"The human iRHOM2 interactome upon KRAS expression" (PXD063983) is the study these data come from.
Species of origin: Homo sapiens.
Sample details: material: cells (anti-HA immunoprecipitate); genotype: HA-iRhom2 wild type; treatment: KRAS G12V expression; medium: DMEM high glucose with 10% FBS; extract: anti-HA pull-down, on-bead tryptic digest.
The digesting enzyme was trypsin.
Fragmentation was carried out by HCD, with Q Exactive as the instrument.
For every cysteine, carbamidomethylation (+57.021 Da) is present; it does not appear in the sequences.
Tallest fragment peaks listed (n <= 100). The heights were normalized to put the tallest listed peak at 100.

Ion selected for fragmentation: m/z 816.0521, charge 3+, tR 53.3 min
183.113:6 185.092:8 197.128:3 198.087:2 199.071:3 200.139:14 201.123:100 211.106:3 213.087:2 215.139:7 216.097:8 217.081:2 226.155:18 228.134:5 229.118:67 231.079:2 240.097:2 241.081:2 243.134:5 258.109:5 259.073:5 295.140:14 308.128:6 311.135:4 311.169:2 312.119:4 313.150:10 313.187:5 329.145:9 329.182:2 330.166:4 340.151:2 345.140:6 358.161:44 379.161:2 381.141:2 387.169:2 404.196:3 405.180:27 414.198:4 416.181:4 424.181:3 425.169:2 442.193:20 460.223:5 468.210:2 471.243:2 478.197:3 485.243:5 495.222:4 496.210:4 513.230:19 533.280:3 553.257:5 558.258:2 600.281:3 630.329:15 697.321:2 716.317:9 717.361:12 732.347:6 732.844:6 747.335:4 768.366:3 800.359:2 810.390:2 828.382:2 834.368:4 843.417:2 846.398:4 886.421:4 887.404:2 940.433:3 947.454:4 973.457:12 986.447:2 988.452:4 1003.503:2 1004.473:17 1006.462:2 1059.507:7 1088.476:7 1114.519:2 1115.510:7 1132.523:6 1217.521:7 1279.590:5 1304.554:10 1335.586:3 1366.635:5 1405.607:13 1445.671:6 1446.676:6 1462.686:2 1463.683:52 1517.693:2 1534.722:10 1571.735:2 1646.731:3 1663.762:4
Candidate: no confident match
Neutral mass: 2445.134 Da